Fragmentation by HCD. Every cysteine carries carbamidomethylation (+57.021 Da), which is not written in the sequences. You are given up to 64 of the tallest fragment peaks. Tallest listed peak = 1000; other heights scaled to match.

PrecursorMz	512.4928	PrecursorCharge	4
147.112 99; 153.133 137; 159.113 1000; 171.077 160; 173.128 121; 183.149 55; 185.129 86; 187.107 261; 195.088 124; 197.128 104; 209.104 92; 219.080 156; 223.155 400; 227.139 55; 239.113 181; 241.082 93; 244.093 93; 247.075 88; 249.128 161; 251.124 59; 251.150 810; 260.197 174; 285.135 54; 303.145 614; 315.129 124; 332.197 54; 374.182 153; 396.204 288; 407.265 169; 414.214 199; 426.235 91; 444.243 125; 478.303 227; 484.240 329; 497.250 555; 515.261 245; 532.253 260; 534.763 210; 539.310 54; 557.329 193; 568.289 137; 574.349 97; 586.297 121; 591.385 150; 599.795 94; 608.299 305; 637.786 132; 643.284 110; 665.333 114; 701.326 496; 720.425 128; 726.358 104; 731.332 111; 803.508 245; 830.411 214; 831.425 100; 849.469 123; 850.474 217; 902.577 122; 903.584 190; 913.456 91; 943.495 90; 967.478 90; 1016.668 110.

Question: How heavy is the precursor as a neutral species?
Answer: The expression (m/z − 1.00728) × 4 evaluates to 2045.942 Da.

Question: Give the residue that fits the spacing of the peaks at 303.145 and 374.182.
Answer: Delta = 71.037; match: alanine (A) (residue mass 71.037).

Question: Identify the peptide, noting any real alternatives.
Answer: HLYTADMFTHGIQSAAHF
P(correct): 0.99

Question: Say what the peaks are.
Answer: 195.088 is internal HG; 209.104 is internal AH; 219.080 is internal DM-28; 223.155 is a2; 239.113 is internal TH; 247.075 is internal DM; 249.128 is b4-18^2; 251.150 is b2; 285.135 is y2-18; 303.145 is y2; 374.182 is y3; 396.204 is b3-18; 414.214 is b3; 484.240 is y9^2; 497.250 is b4-18; 515.261 is b4; 532.253 is y5; 534.763 is y10^2; 568.289 is b5-18; 586.297 is b5; 608.299 is y11^2; 637.786 is b11^2; 643.284 is y6-17; 701.326 is b6; 731.332 is y13^2; 830.411 is y8; 967.478 is y9

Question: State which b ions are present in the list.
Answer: b2, b3, b4, b5, b6 and b11.

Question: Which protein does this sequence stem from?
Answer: Thioredoxin domain-containing protein 5 (TXNDC5, Q8NBS9), residues 64 to 81.

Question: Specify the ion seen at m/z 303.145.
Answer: Identity of m/z 303.145: y2 - the last 2 residues (HF), charge 1+.